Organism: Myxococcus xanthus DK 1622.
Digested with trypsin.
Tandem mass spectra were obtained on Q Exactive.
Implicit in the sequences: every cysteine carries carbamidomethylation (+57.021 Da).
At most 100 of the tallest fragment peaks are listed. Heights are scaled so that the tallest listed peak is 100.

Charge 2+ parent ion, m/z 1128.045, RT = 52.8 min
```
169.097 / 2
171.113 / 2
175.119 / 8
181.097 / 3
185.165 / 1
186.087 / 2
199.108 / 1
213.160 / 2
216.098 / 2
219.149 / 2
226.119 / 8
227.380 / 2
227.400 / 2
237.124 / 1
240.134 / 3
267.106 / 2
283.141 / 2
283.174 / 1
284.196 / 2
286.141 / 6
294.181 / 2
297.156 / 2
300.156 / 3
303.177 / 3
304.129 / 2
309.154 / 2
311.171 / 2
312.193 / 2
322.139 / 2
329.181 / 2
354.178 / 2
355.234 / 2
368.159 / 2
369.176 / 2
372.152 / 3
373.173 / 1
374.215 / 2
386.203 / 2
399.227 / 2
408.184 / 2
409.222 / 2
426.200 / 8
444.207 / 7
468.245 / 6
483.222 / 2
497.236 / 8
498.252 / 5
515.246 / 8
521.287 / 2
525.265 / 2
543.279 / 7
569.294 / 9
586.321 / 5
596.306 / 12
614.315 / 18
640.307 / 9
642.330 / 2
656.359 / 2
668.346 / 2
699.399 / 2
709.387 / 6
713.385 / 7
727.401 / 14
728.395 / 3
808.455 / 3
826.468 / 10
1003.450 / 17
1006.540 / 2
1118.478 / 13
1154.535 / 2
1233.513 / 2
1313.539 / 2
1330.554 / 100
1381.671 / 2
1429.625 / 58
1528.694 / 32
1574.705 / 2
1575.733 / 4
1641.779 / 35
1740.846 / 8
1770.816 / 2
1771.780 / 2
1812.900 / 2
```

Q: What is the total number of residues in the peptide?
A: 22 residues in total.

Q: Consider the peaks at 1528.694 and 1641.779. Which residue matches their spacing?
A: Difference 113.085, in line with leucine or isoleucine (L/I) (residue mass 113.084).

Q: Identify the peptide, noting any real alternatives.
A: AGSLDAVLVVPDDYAESYSAGR, probability 99%

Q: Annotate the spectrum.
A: y12+ = 1330.554 | y13+ = 1429.625 | y15+ = 1641.779 | y14+ = 1528.694 | b7+ = 614.315 | y9+ = 1003.450 | b8+ = 727.401 | y10+ = 1118.478 | b7-H2O+ = 596.306 | b9+ = 826.468 | y6+ = 640.307 | y1+ = 175.119 | b6+ = 515.246 | b6-H2O+ = 497.236 | y16+ = 1740.846 | b5-H2O+ = 426.200 | b5+ = 444.207 | b8-H2O+ = 709.387 | int. DAV = 286.141 | a7+ = 586.321 | b9-H2O+ = 808.455 | y3+ = 303.177 | int. LDA = 300.156 | int. AVL = 284.196 | b3+ = 216.098 | y11+ = 1233.513 | int. AV = 171.113 | b4-H2O+ = 311.171 | b4+ = 329.181 | y12-NH3+ = 1313.539 | int. LDAV = 399.227 | a8+ = 699.399 | int. VL = 213.160 | int. YSA = 322.139 | int. YSA-H2O = 304.129 | int. GSLD = 373.173 | int. VL-CO = 185.165

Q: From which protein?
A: Sodium ABC transporter, permease protein (MXAN_6826, Q1CXD0), residues 91 to 112.

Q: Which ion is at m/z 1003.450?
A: The ion at m/z 1003.450 is y9+, corresponding to the last 9 residues (YAESYSAGR), charge 1+.

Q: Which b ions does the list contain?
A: b3, b4, b5, b6, b7, b8 and b9.

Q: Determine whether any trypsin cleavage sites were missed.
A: No site was missed.